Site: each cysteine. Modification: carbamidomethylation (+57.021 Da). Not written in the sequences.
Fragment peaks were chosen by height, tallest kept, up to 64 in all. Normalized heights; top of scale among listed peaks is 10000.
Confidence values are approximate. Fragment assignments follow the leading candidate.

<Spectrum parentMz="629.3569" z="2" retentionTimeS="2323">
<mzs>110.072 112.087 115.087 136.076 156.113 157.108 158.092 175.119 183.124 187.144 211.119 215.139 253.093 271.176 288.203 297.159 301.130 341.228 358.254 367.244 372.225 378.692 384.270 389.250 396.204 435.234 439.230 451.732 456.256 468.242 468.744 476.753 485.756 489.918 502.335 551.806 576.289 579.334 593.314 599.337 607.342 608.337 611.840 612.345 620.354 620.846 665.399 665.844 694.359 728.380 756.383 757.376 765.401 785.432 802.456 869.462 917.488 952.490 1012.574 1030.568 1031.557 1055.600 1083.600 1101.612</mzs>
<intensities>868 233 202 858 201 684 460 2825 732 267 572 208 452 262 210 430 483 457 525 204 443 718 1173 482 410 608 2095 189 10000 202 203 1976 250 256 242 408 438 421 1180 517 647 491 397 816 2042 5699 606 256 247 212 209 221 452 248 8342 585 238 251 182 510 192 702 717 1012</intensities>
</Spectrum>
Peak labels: b(4) at 456.256 | y(6) at 802.456 | precursor-NH3²⁺ at 620.846 | y(1) at 175.119 | b(4)-NH3 at 439.230 | precursor-H2O²⁺ at 620.354 | b(8)-H2O²⁺ at 476.753 | b(5) at 593.314 | y(9) at 1101.612 | Imm-H at 110.072 | Imm-Y at 136.076 | b(6)²⁺ at 378.692 | b(9) at 1083.600 | a(9) at 1055.600 | y(1)-H2O at 157.108 | b(7)²⁺ at 435.234 | y(5) at 665.399 | b(7) at 869.462 | b(2)-NH3 at 211.119 | y(8) at 1030.568 | int HY at 301.130 | y(3) at 389.250 | y(1)-NH3 at 158.092 | b(3) at 341.228 | int DH at 253.093 | y(3)-NH3 at 372.225 | b(5)-NH3 at 576.289 | b(5)²⁺ at 297.159 | int LT-CO at 187.144 | y(2)-NH3 at 271.176 | b(8)-H2O at 952.490 | b(8)²⁺ at 485.756 | y(6)-NH3 at 785.432 | y(4) at 502.335 | y(7) at 917.488 | Imm-R-NH3 at 112.087 | a(6) at 728.380 | y(2) at 288.203 | b(6) at 756.383 | int LT at 215.139
Match: RALDHYLTLR (confidence 99%)
Modified residues: none
Mass error: +0.2 ppm
Matched intensity: 84%
Bond coverage: 9 of 9

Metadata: In terms of species, the sample is from Homo sapiens. The digest was prepared with trypsin. For these spectra the fragmentation method was HCD.